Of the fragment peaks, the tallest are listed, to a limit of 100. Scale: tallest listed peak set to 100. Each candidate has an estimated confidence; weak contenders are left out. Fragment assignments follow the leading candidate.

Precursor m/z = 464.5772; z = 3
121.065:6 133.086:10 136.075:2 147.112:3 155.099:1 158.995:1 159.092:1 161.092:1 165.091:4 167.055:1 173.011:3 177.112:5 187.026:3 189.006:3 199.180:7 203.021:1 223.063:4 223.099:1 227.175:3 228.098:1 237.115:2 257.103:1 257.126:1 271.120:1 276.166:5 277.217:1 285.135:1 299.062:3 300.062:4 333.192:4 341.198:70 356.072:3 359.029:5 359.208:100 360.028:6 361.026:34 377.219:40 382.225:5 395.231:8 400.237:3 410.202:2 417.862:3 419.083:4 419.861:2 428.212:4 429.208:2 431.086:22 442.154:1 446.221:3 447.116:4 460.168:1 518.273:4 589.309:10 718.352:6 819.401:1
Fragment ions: 147.112 is y1 +K, 333.192 is y2 +W, 518.273 is y4 +NA, 589.309 is y5 +A, 718.352 is y6 +E, 819.401 is y7 +T, 410.202 is y7²⁺, 227.175 is b2 +LL, 199.180 is a2, 159.092 is immonium W
Possible sequences: {"LLTSGTTEANAWK": "90%"}
Elemental formula: C61H98N16O21 | Monoisotopic mass: 1390.7092 Da | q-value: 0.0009 | Protein's organism: Streptomyces avidinii | Stretches of unproven order: T3-T6, N10-A11

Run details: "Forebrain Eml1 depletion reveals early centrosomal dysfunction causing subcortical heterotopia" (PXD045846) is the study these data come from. The material is from Mus musculus. Digestion enzyme: trypsin. Recorded with HCD fragmentation (instrument: Q Exactive).